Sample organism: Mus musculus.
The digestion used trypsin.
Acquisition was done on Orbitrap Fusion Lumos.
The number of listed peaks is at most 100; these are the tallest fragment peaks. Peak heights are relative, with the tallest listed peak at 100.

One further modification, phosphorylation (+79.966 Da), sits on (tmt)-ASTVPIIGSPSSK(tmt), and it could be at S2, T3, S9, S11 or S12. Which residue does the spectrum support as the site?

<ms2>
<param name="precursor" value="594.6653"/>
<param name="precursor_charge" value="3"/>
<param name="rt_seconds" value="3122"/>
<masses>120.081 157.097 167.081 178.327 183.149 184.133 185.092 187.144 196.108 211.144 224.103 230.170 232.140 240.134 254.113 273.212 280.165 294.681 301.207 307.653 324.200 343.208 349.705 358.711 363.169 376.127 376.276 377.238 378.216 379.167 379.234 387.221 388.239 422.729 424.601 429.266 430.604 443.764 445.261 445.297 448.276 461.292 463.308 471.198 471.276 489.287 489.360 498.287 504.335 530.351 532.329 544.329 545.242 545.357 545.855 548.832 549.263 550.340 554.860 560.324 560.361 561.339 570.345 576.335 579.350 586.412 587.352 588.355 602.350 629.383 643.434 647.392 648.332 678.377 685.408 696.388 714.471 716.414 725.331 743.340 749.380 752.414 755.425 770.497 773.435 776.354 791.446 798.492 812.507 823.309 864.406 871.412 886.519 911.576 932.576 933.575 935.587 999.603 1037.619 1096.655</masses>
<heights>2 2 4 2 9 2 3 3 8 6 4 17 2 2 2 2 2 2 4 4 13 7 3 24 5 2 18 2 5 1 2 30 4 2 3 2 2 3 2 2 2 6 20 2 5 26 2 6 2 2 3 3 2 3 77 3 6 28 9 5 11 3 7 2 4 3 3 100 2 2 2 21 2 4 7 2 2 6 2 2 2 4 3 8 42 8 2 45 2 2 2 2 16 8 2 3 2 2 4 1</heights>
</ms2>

S9 is the site: (tmt)-ASTVPIIGS(ph)PSSK(tmt). It is S9, and not S11, that fits y(4)++ at 324.200, y(3)+ at 550.340 and y(4)+ at 647.392. The assignment to S9 agrees with y(2)+ at 463.308, y(3)+ at 550.340 and y(4)+ at 647.392, while the assignment to S12 does not. Evidence: b(3)+ at 489.287, b(4)+ at 588.355 and b(6)+ at 798.492. Fits S9. Does not fit T3.

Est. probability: 0.99
Annotation:
376.276 → y(1)+
463.308 → y(2)+
550.340 → y(3)+
647.392 → y(4)+
324.200 → y(4)++
871.412 → y(6)+
301.207 → b(1)+
388.239 → b(2)+
489.287 → b(3)+
588.355 → b(4)+
685.408 → b(5)+
798.492 → b(6)+
911.576 → b(7)+
445.297 → y(2)-H2O+
532.329 → y(3)-H2O+
629.383 → y(4)-H2O+
716.414 → y(5)-H3PO4+
358.711 → y(5)-H3PO4++
773.435 → y(6)-H3PO4+
387.221 → y(6)-H3PO4++
886.519 → y(7)-H3PO4+
443.764 → y(7)-H3PO4++
999.603 → y(8)-H3PO4+
1096.655 → y(9)-H3PO4+
548.832 → y(9)-H3PO4++
471.276 → b(3)-H2O+
570.345 → b(4)-H2O+
1037.619 → b(9)-H3PO4+
273.212 → a(1)+
461.292 → a(3)+
560.361 → a(4)+
770.497 → a(6)+
157.097 → int. PS-CO
167.081 → int. PS-H2O
183.149 → int. PI-CO
185.092 → int. PS
211.144 → int. PI
230.170 → whole tag